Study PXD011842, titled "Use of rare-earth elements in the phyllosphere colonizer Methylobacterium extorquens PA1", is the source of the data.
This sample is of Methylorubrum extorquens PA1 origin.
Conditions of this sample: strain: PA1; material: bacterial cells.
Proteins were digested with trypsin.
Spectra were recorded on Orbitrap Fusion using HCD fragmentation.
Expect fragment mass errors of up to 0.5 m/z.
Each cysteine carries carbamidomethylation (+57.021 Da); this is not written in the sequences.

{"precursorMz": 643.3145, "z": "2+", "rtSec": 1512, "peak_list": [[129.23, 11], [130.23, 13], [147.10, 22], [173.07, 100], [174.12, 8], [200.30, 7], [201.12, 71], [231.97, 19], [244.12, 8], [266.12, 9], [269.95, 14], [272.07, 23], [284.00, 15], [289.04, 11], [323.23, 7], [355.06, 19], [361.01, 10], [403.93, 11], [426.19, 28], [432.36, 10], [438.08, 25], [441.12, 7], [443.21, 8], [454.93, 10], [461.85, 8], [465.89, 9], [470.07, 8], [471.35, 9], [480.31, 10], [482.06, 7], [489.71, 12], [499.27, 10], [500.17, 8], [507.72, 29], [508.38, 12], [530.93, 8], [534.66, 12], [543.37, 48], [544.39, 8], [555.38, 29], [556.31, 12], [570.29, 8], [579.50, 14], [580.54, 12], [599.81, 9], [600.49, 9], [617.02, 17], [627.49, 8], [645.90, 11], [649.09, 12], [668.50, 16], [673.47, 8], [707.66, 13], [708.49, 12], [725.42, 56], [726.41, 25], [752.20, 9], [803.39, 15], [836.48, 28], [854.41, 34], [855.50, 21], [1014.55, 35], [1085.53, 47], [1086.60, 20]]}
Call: SLACEGIEAAHK
ID confidence: 99%
PTMs: only the fixed ones
Elemental formula: C53H88N16O19S
Theoretical neutral mass: 1284.6132 Da
Precursor mass error: +0.9 ppm
Bond coverage: 11 of 11
Protein: Universal stress protein (BK022_10360, A0A1S1P5Z4)
Position in protein: 217-228
Protein's organism: Methylorubrum extorquens
Ion assignments: 147.10 -> y1; 173.07 -> a2; 201.12 -> b2; 244.12 -> a3; 266.12 -> y2-H2O; 272.07 -> b3; 284.00 -> y2; 355.06 -> y3; 426.19 -> y4; 432.36 -> b4; 507.72 -> y9²⁺; 543.37 -> y10²⁺; 555.38 -> y5; 556.31 -> y5 M+1; 599.81 -> y11²⁺; 668.50 -> y6; 725.42 -> y7; 726.41 -> y7 M+1; 854.41 -> y8; 855.50 -> y8 M+1; 1014.55 -> y9; 1085.53 -> y10; 1086.60 -> y10 M+1